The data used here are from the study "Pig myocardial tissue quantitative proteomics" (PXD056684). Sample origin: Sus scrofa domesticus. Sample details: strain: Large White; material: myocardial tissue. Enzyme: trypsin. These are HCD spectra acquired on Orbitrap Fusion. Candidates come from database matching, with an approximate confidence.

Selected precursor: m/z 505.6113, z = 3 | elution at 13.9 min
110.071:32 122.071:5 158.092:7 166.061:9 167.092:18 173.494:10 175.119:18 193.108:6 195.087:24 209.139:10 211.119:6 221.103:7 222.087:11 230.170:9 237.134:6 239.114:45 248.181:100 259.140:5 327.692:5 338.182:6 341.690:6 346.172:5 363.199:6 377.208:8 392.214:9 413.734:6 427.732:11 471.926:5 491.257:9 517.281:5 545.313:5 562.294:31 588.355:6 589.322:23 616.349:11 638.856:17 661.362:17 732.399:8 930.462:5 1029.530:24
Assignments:
mz,ion
110.071,Imm-H
158.092,y1-NH3
175.119,y1
230.170,tag ion
259.140,y2-NH3
327.692,b4++
346.172,y3-NH3
363.199,y3
392.214,b5++
427.732,b6++
491.257,y4
562.294,y5
661.362,y6
732.399,y7
930.462,y9-H2O
1029.530,y10-H2O
Proposed peptides:
  (+229.16)-THVSEAVAQSTR | 0.90
Modified residues: a TMT 6/10/11-plex tag on the N-terminus
Precursor error: +4.6 ppm
Intensity explained: 36%
Backbone bonds with an ion: 7 of 11
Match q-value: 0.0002
Precursor neutral mass: 1513.812 Da
Order taken from the database: T1-S4, S10-T11